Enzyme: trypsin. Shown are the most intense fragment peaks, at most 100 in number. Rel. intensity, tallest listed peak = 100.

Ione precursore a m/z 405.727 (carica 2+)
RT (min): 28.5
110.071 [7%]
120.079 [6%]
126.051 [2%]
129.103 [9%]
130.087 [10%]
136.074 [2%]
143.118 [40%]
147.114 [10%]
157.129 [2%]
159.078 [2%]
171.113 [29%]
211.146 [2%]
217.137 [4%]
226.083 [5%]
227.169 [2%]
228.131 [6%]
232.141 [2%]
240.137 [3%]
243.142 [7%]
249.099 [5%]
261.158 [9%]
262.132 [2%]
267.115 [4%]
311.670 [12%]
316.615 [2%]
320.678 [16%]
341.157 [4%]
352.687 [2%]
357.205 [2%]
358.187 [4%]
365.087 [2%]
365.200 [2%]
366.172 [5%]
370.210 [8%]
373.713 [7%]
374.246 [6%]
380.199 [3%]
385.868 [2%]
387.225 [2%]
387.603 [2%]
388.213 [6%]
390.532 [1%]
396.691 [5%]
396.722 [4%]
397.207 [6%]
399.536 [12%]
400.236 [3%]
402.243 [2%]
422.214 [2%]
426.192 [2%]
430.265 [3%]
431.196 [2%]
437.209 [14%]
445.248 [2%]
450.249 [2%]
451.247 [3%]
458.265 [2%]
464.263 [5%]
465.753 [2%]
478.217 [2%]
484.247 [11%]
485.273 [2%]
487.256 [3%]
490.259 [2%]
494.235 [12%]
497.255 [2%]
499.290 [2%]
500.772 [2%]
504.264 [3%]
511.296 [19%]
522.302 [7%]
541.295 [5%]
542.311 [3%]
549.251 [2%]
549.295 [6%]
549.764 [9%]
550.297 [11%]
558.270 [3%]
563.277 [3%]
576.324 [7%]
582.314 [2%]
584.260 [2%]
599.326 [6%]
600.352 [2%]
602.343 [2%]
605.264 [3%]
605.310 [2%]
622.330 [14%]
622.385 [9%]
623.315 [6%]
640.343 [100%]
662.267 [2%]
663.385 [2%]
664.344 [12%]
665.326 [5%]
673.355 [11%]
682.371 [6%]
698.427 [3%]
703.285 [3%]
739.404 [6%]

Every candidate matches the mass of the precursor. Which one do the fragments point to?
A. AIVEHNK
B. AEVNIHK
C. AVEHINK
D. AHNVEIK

C
Per candidate, the matched b and y ions number 6 for A, 5 for B, 12 for C and 6 for D.

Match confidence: 0.99
Peak assignments: y5 (640.343), a2 (143.118), b2 (171.113), y4 (511.296), y5^2 (320.678), y5-H2O (622.330), b4 (437.209), y5-H2O^2 (311.670), b6 (664.344), int(EHIN) (494.235), b5 (550.297), y1 (147.114), y1-NH3 (130.087), y1-H2O (129.103), y2 (261.158), y6^2 (370.210), imm(H) (110.071), a5 (522.302), y3 (374.246), y5-NH3 (623.315), y6 (739.404), parent-NH3^2 (397.207), parent-H2O^2 (396.722)